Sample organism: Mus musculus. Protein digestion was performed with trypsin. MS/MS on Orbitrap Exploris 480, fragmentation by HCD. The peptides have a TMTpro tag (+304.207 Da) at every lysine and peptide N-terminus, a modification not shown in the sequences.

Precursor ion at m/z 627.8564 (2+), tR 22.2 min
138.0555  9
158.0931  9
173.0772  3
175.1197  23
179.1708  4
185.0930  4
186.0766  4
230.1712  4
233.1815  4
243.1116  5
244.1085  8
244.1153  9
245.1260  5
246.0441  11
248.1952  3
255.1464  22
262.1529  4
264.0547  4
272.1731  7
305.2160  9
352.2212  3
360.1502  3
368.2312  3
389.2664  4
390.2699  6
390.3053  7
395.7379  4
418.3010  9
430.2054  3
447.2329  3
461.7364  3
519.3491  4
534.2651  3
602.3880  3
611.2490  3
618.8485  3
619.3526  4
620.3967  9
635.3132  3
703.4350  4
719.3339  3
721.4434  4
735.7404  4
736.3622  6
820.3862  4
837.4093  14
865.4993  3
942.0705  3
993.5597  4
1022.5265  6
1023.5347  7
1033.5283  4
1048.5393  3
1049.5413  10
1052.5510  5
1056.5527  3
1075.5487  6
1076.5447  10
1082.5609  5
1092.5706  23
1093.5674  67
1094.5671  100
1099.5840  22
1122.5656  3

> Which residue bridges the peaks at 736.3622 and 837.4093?
Gap: 101.0471 | Match: threonine (T) | Residue mass: 101.0477

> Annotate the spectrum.
175.1197 y1 +R
262.1529 y2 +S
447.2329 y4 +GQ
534.2651 y5 +S
635.3132 y6 +T
736.3622 y7 +T
837.4093 y8 +T
418.3010 b1 +L
519.3491 b2 +T
620.3967 b3 +T
721.4434 b4 +T
865.4993 b6 +SG
993.5597 b7 +Q
158.0931 y1-NH3
245.1260 y2-NH3
430.2054 y4-NH3
719.3339 y7-NH3
820.3862 y8-NH3
602.3880 b3-H2O
703.4350 b4-H2O
390.3053 a1
618.8485 parent-H2O^2
360.1502 int. SGQS
305.2160 tag ion
619.3526 parent-H2O^2 isotope

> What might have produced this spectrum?
LTTTSGQSR [99%]

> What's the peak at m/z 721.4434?
At m/z 721.4434: b4, corresponding to the first 4 residues (LTTT), charge 1+.

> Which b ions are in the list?
b1, b2, b3, b4, b6 and b7.